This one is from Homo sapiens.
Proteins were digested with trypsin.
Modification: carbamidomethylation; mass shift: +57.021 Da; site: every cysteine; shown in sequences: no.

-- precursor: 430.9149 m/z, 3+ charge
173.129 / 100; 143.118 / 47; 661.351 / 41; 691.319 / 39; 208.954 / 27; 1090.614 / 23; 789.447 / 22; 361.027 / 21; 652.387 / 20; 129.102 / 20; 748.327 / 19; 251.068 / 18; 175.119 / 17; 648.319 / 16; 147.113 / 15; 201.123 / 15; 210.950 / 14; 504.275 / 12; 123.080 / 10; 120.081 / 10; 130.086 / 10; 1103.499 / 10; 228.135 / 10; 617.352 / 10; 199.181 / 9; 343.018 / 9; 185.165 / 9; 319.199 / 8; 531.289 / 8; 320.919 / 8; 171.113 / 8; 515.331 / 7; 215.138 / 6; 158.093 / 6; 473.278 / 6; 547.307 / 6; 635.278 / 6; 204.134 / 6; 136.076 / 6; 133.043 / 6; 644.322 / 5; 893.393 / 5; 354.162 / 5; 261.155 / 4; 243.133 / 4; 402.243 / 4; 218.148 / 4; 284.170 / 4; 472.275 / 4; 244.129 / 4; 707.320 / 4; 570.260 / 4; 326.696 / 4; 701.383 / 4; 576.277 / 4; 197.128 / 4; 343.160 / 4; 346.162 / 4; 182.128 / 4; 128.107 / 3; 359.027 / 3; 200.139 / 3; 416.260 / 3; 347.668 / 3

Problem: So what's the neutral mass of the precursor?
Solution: 1289.723 Da, obtained as 3 × (m/z − 1.00728).

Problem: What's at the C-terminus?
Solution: Arginine, i.e. R.

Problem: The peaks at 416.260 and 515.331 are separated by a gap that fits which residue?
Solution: gap=99.071; residue=valine (V); residue mass=99.068

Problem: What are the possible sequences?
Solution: {"TVSTLHHVLQR": "99%"}

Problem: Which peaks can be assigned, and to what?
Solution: a(2) 173.129 | y(9) 1090.614 | y(6) 789.447 | y(5) 652.387 | y(1) 175.119 | b(2) 201.123 | y(4) 515.331 | y(1)-NH3 158.093 | y(5)²⁺ 326.696 | y(3) 416.260